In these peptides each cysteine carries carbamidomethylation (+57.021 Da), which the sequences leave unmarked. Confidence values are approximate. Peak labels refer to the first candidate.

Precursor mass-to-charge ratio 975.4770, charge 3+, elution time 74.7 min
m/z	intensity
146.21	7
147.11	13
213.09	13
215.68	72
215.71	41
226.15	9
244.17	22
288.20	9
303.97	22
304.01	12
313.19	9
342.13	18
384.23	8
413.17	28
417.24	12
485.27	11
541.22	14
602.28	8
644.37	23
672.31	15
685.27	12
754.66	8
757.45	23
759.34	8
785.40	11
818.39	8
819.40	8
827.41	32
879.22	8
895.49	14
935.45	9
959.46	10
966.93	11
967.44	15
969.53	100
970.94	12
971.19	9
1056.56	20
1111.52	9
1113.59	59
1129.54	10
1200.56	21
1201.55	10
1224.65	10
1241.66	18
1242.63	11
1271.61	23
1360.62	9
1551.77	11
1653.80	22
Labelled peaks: 288.20 [y2 +LR]; 417.24 [y3 +E]; 644.37 [y6 +GAV]; 757.45 [y7 +L]; 969.53 [y9 +PD]; 485.27 [y9^2]; 1056.56 [y10 +S]; 1113.59 [y11 +G]; 1241.66 [y12 +Q]; 1653.80 [y16]; 827.41 [y16^2]; 313.19 [b3 +ALQ]; 384.23 [b4 +A]; 672.31 [b6 +CQ]; 785.40 [b7 +L]; 1129.54 [b10 +ESQ]; 1200.56 [b11 +A]; 1271.61 [b12 +A]; 818.39 [y16-18^2]; 1111.52 [b10-18]; 213.09 [PD internal]; 342.13 [PDE internal]; 413.17 [APDE internal]; 541.22 [PDEAQ internal]
Sequence: ALQACQLESQAAPDEAQGSPDLGAVELR
ID confidence: firm
Monoisotopic mass: 2923.3982 Da
Precursor error: +3.8 ppm
Matched intensity: 57%
Cleavages seen: 15 of 27
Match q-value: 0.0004

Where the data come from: Sampled organism(s): Bos taurus. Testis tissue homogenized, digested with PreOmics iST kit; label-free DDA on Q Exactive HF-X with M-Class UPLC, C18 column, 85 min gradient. Sample details: material: testes parenchyma. The digesting enzyme was trypsin. Fragmentation used: HCD.